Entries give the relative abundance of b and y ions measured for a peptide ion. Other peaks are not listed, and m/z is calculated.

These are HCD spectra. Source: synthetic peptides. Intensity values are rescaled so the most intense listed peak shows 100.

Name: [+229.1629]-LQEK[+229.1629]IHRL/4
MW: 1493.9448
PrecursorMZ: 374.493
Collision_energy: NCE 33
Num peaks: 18
132.102 2 y1
213.135 17 y3 2+
269.677 5 y4 2+
288.203 16 y2
299.206 3 y5 3+
342.220 3 y6 3+
343.254 67 b1
425.262 100 y3
448.306 39 y5 2+
455.291 2 b7 3+
471.313 63 b2
479.310 60 b4 2+
512.827 24 y6 2+
535.852 5 b5 2+
538.346 38 y4
576.856 7 y7 2+
600.355 13 b3
604.382 1 b6 2+

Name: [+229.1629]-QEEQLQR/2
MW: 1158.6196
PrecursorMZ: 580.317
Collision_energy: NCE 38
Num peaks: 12
175.119 94 y1
303.178 10 y2
358.229 31 b1
416.262 6 y3
487.271 38 b2
544.320 35 y4
616.314 62 b3
673.363 28 y5
744.373 100 b4
802.405 33 y6
857.457 47 b5
985.515 29 b6

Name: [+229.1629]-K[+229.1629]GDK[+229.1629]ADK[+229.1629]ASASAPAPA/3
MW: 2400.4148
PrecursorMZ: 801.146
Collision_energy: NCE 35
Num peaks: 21
187.108 100 y2
258.145 4 y3
355.198 7 y4
380.242 3 b3 2+
426.235 2 y5
558.871 2 b4 2+
587.428 3 b1
594.389 1 b5 2+
651.903 19 b6 2+
759.477 12 b3
821.980 1 y13 2+
830.532 2 b7 2+
866.050 5 b8 2+
909.566 5 b9 2+
945.085 11 b10 2+
988.601 23 b11 2+
1024.120 26 b12 2+
1072.646 6 b13 2+
1099.631 3 y10
1108.164 18 b14 2+
1302.798 5 b6

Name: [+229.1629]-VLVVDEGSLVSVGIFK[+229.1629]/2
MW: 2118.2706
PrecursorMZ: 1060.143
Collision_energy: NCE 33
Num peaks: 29
329.239 75 b1
376.276 55 y1
442.323 89 b2
523.344 59 y2
541.391 100 b3
636.428 13 y3
640.460 55 b4
693.450 74 y4
755.486 71 b5
792.518 24 y5
879.550 66 y6
884.529 29 b6
941.551 11 b7
978.619 28 y7
1028.583 23 b8
1091.703 9 y8
1141.667 17 b9
1178.735 7 y9
1235.756 20 y10
1240.735 25 b10
1327.767 7 b11
1364.799 18 y11
1426.835 2 b12
1479.826 16 y12
1483.857 4 b13
1578.894 14 y13
1596.941 3 b14
1677.962 5 y14
1791.047 4 y15

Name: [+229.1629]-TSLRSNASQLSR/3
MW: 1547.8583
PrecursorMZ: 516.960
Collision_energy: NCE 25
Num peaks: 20
175.119 61 y1
262.151 11 y2
331.218 7 b1
344.221 27 b4 2+
375.235 9 y3
418.250 10 b2
444.759 10 b6 2+
480.277 9 b7 2+
503.294 33 y4
523.793 9 b8 2+
531.334 13 b3
566.315 7 y10 2+
587.823 54 b9 2+
590.326 30 y5
609.831 11 y11 2+
644.365 47 b10 2+
661.363 23 y6
687.881 100 b11 2+
775.406 12 y7
862.438 19 y8

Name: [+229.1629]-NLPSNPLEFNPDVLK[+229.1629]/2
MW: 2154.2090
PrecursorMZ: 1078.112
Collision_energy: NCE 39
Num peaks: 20
344.213 100 b1
376.276 43 y1
457.297 67 b2
489.360 25 y2
554.350 4 b3
588.428 33 y3
641.382 9 b4
703.455 3 y4
755.425 32 b5
800.508 38 y5
852.478 2 b6
914.551 11 y6
965.562 5 b7
1061.619 9 y7
1094.604 8 b8
1190.662 3 y8
1241.673 2 b9
1355.716 3 b10
1400.799 4 y10
1698.926 1 y13

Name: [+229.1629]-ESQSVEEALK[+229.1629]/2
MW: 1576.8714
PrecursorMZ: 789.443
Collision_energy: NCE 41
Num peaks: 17
359.213 67 b1
376.276 100 y1
446.245 14 b2
489.360 46 y2
560.397 37 y3
574.303 44 b3
661.335 56 b4
689.440 16 y4
760.404 35 b5
818.482 45 y5
889.446 46 b6
917.551 12 y6
1004.583 36 y7
1018.489 82 b7
1089.526 37 b8
1202.610 16 b9
1219.673 16 y9

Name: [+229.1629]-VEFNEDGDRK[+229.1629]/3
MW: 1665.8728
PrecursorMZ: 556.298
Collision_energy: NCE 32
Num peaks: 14
266.692 23 y2 2+
329.239 6 b1
352.716 100 y4 2+
376.276 7 y1
410.230 22 y5 2+
458.281 11 b2
605.307 12 y8 2+
646.309 2 b9 2+
669.828 7 y9 2+
704.425 1 y4
719.393 12 b4
848.435 7 b5
963.462 26 b6
1135.510 5 b8

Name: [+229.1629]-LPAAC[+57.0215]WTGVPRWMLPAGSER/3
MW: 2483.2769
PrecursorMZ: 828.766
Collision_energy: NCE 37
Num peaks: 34
175.119 29 y1
304.162 2 y2
343.254 61 b1
440.307 2 b2
448.215 2 y4
511.344 5 b3
519.252 1 y5
582.381 8 b4
616.305 17 y6
650.335 8 y11 2+
719.895 3 b11 2+
728.380 5 y13 2+
729.389 6 y7
742.412 12 b5
778.904 4 y14 2+
812.935 1 b12 2+
860.429 5 y8
871.943 6 y15 2+
878.455 5 b13 2+
928.491 3 b6
934.997 6 b14 2+
951.959 5 y16 2+
983.523 1 b15 2+
987.477 6 y17 2+
1019.042 2 b16 2+
1022.996 6 y18 2+
1029.539 3 b7
1046.509 9 y9
1071.522 100 y19 2+
1086.560 9 b8
1091.069 1 b18 2+
1155.590 6 b19 2+
1185.629 7 b9
1299.663 2 y11

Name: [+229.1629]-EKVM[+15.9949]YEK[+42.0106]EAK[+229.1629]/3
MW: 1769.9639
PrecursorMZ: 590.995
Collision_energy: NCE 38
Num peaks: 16
224.160 2 y2 2+
293.692 3 b3 2+
359.213 3 b1
367.209 6 b4 2+
373.734 7 y4 2+
376.276 83 y1
447.313 100 y2
487.308 52 b2
576.355 80 y3
586.376 41 b3
733.412 16 b4
746.461 50 y4
875.504 12 y5
896.475 5 b5
1025.517 6 b6
1038.567 9 y6

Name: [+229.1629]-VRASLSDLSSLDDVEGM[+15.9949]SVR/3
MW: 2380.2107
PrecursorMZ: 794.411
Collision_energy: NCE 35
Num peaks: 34
175.119 10 y1
243.174 2 b2 2+
274.187 4 y2
322.208 2 b4 2+
329.239 1 b1
361.219 5 y3
378.750 1 b5 2+
422.266 4 b6 2+
479.780 100 b7 2+
485.340 1 b2
536.322 15 b8 2+
565.276 5 y5
579.838 20 b9 2+
623.354 13 b10 2+
679.896 3 b11 2+
694.319 6 y6
737.409 14 b12 2+
756.493 1 b5
793.387 5 y7
794.923 29 b13 2+
843.525 2 b6
908.414 5 y8
908.978 3 b15 2+
937.489 2 b16 2+
958.552 26 b7
1023.441 8 y9
1071.636 4 b8
1136.525 2 y10
1158.668 3 b9
1223.557 2 y11
1245.700 5 b10
1310.589 2 y12
1473.811 1 b12
1588.838 2 b13

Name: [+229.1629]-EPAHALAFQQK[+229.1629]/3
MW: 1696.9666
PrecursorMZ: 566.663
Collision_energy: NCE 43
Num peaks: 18
332.684 100 b4 2+
359.213 15 b1
368.203 47 b5 2+
376.276 20 y1
424.745 10 b6 2+
456.266 7 b2
460.264 4 b7 2+
504.334 17 y2
527.303 87 b3
632.393 9 y3
664.362 9 b4
735.399 5 b5
779.461 10 y4
848.483 1 b6
850.498 8 y5
919.520 1 b7
963.582 3 y6
1034.620 1 y7